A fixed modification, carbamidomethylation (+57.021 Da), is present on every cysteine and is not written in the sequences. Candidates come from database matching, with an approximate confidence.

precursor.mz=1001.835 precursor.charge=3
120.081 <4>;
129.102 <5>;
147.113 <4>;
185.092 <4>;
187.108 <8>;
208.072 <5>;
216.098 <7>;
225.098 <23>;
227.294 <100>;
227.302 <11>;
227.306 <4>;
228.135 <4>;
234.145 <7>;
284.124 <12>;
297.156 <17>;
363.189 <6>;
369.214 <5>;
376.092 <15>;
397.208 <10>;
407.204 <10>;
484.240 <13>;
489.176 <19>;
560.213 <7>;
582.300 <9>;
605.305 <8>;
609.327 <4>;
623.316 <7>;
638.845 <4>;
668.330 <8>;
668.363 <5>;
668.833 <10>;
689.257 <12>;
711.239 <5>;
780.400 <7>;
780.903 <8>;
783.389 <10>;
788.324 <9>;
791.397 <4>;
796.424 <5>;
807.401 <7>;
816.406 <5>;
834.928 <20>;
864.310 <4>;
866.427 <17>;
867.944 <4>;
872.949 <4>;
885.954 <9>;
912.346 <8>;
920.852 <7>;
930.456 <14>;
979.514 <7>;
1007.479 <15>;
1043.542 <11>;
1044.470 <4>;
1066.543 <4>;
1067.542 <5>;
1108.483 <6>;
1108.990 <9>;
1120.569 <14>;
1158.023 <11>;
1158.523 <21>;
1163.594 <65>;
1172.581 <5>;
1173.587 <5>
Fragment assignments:
  147.113 y(1)
  234.145 y(2)
  397.208 y(3)
  484.240 y(4)
  668.363 y(6)
  783.389 y(7)
  930.456 y(8)
  1043.542 y(9)
  1172.581 y(10)
  834.928 y(15)(2+)
  225.098 b(2)
  623.316 b(6)
  791.397 b(8)
  1007.479 b(10)
  1120.569 b(11)
  668.330 b(13)(2+)
  816.406 b(16)(2+)
  872.949 b(17)(2+)
  129.102 y(1)-H2O
  605.305 b(6)-H2O
  807.401 b(16)-H2O(2+)
  297.156 internal PAQ
  120.081 Imm-F
  668.833 b(13)(2+) 13C
  1173.587 y(10) 13C
Best match: SHPLSTPASEINTPAQISELFDAISYSK
Certainty: 0.99
Modifications: none
Intensity explained: 34%
Bond coverage: 17 of 27
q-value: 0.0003
Species: Homo sapiens
Neutral mass: 3002.483 Da
Peptide ends: one end was not made by the enzyme

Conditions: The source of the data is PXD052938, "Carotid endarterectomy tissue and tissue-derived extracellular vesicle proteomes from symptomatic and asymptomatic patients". Sample: Homo sapiens. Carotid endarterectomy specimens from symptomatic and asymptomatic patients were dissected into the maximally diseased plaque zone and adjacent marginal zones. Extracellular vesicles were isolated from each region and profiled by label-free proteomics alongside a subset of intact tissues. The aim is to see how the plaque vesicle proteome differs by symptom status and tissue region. Digestion of the proteins employed trypsin. Fragment spectra were generated by HCD and measured on Orbitrap Exploris 480.